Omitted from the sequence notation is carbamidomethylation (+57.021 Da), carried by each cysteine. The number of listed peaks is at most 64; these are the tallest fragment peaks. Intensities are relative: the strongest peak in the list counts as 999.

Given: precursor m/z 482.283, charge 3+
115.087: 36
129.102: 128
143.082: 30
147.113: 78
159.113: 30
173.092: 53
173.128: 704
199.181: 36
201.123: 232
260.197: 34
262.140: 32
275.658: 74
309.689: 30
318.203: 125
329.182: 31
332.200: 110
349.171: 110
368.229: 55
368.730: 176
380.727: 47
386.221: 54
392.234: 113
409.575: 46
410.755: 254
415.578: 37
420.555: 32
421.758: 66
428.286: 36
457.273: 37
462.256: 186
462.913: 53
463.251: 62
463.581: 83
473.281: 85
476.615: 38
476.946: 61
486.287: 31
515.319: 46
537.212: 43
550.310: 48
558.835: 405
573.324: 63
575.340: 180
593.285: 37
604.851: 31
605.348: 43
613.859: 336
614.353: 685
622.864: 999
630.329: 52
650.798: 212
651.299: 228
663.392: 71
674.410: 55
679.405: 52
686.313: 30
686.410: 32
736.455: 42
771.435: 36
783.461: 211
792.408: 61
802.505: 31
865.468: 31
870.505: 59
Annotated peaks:
129.102  y1-H2O
147.113  y1
173.128  a2
201.123  b2
262.140  y2
329.182  b3
349.171  y3
386.221  b7^2
415.578  y11^3
457.273  y8-NH3^2
462.256  y4
515.319  y9^2
558.835  y10^2
575.340  y5
613.859  y11-H2O^2
614.353  y11-NH3^2
622.864  y11^2
674.410  y6
679.405  y12^2
771.435  b7
802.505  y7
870.505  b8
Possible identities: {"SLQSVQKVIISDK": 0.99}
PTMs: none
Explained intensity: 60%
Residues whose order the peaks leave open: V5-Q6
Likely interfering peptide: KGLHNLPLSPELK (3+), giving y2 260.197, b5 550.310, y5 573.324, b6 663.392, y6 686.410, y7 783.461

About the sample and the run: Sample details: run type: standard. Spectra were acquired by HCD fragmentation. The peptides are synthetic standards.